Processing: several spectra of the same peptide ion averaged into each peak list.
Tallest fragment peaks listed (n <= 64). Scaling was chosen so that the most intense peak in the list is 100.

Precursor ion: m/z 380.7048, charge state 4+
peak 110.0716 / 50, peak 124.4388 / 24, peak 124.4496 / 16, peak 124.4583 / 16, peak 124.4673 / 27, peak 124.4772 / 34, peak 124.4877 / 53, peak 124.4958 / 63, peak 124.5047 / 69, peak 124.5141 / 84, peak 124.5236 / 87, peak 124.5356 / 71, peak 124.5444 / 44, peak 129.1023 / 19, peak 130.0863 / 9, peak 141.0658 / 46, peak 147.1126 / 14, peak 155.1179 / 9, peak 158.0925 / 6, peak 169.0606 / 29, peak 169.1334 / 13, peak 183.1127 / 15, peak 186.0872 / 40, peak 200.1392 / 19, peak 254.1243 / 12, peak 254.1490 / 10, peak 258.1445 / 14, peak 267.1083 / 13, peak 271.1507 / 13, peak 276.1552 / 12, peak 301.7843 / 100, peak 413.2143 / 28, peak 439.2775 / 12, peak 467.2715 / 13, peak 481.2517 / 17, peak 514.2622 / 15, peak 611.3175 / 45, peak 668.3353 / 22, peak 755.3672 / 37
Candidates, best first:
1. ANINRPVSGPTHEK: very high, 99%
Monoisotopic mass: 1518.7903 Da; Explained intensity: 29%; Source protein: Disulfide-bond oxidoreductase YghU (yghU, Q46845); Protein's organism: Escherichia coli
Annotation:
peak 110.0716 / 50 <Imm-H>, peak 124.4388 / 24 <none>, peak 124.4496 / 16 <none>, peak 124.4583 / 16 <none>, peak 124.4673 / 27 <none>, peak 124.4772 / 34 <none>, peak 124.4877 / 53 <none>, peak 124.4958 / 63 <none>, peak 124.5047 / 69 <none>, peak 124.5141 / 84 <none>, peak 124.5236 / 87 <none>, peak 124.5356 / 71 <none>, peak 124.5444 / 44 <none>, peak 129.1023 / 19 <y1-H2O>, peak 130.0863 / 9 <y1-NH3>, peak 141.0658 / 46 <none>, peak 147.1126 / 14 <y1>, peak 155.1179 / 9 <none>, peak 158.0925 / 6 <a2>, peak 169.0606 / 29 <b2-NH3>, peak 169.1334 / 13 <none>, peak 183.1127 / 15 <none>, peak 186.0872 / 40 <b2>, peak 200.1392 / 19 <none>, peak 254.1243 / 12 <none>, peak 254.1490 / 10 <none>, peak 258.1445 / 14 <y2-H2O>, peak 267.1083 / 13 <none>, peak 271.1507 / 13 <none>, peak 276.1552 / 12 <y2>, peak 301.7843 / 100 <none>, peak 413.2143 / 28 <b4>, peak 439.2775 / 12 <none>, peak 467.2715 / 13 <int(NRPV)>, peak 481.2517 / 17 <none>, peak 514.2622 / 15 <y4>, peak 611.3175 / 45 <y5>, peak 668.3353 / 22 <y6>, peak 755.3672 / 37 <y7>

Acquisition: Sample: Escherichia coli. Fragmentation by HCD.